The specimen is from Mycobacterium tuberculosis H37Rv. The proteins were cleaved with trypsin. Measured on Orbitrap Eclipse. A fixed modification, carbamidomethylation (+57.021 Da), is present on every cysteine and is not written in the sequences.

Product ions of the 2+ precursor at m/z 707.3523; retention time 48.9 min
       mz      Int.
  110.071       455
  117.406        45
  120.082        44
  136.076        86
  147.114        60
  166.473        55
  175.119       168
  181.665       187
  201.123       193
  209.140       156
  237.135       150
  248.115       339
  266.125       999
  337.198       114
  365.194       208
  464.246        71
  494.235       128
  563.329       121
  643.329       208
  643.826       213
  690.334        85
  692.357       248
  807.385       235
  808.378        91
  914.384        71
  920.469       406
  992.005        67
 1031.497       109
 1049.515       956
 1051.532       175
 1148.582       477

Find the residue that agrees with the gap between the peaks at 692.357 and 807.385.
The separation is 115.028, consistent with aspartate (D) at residue mass 115.027.

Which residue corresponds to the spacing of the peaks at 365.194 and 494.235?
The step is 129.041; glutamate (E) has residue mass 129.043 and matches it.

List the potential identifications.
#1 GAHVELDEVSTTR (prob. 0.99)

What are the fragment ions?
| m/z | ion |
|---|---|
| 266.125 | b3 |
| 1049.515 | y9 |
| 1148.582 | y10 |
| 110.071 | imm. H |
| 920.469 | y8 |
| 248.115 | b3-H2O |
| 692.357 | y6 |
| 807.385 | y7 |
| 643.826 | y11++ iso1 |
| 365.194 | b4 |
| 643.329 | y11++ |
| 175.119 | y1 |
| 209.140 | int HV-CO |
| 237.135 | int HV |
| 494.235 | b5 |
| 337.198 | a4 |
| 1031.497 | y9-H2O |
| 464.246 | y4 |

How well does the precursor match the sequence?
The theoretical m/z is 707.3521, which gives an error of +0.3 ppm.

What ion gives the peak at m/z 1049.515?
Peak m/z 1049.515 -> y9: the last 9 residues (ELDEVSTTR), charge 1+.

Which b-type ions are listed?
b3, b4 and b5.

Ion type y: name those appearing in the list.
y1, y4, y6, y7, y8, y9, y10 and y11.